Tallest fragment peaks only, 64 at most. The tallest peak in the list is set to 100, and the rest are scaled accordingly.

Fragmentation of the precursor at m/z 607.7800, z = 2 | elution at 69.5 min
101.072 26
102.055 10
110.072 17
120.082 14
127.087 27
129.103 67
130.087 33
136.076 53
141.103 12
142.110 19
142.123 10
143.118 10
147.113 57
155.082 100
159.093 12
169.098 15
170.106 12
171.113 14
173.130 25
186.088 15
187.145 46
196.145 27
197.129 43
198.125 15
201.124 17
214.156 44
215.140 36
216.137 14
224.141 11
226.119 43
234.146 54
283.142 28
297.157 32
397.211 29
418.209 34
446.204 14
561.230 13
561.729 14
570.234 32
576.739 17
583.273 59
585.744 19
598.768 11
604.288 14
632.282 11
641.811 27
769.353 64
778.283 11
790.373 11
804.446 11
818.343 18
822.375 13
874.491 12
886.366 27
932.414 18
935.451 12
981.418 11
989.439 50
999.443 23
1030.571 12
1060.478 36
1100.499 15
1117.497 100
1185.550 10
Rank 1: PGAGYWGEYSK - near certain
Formula: C57H75N13O17
Theoretical neutral mass: 1213.5404 Da
Precursor error: +4.2 ppm
Matched intensity: 58%
Bond coverage: 9 of 10
Observed mass: 1213.545 Da
Residues the ladder does not order: G7-E8
Labelled peaks:
101.072 26 none
102.055 10 imm E
110.072 17 none
120.082 14 none
127.087 27 a2
129.103 67 y1-H2O
130.087 33 y1-NH3
136.076 53 imm Y
141.103 12 none
142.110 19 none
142.123 10 none
143.118 10 none
147.113 57 y1
155.082 100 b2
159.093 12 imm W
169.098 15 none
170.106 12 none
171.113 14 none
173.130 25 none
186.088 15 GAG internal
187.145 46 none
196.145 27 none
197.129 43 none
198.125 15 a3
201.124 17 none
214.156 44 none
215.140 36 none
216.137 14 y2-H2O
224.141 11 none
226.119 43 b3
234.146 54 y2
283.142 28 b4
297.157 32 none
397.211 29 y3
418.209 34 a5
446.204 14 b5
561.230 13 none
561.729 14 none
570.234 32 none
576.739 17 none
583.273 59 y5
585.744 19 none
598.768 11 precursor-H2O^2+
604.288 14 a6
632.282 11 b6
641.811 27 none
769.353 64 y6
778.283 11 none
790.373 11 none
804.446 11 none
818.343 18 b8
822.375 13 none
874.491 12 none
886.366 27 none
932.414 18 y7
935.451 12 none
981.418 11 b9
989.439 50 y8
999.443 23 none
1030.571 12 none
1060.478 36 y9
1100.499 15 none
1117.497 100 y10
1185.550 10 none

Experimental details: The sample was taken from Homo sapiens. Sample conditions: strain: HMEC; material: cell line. Protease: trypsin. Fragmented by HCD.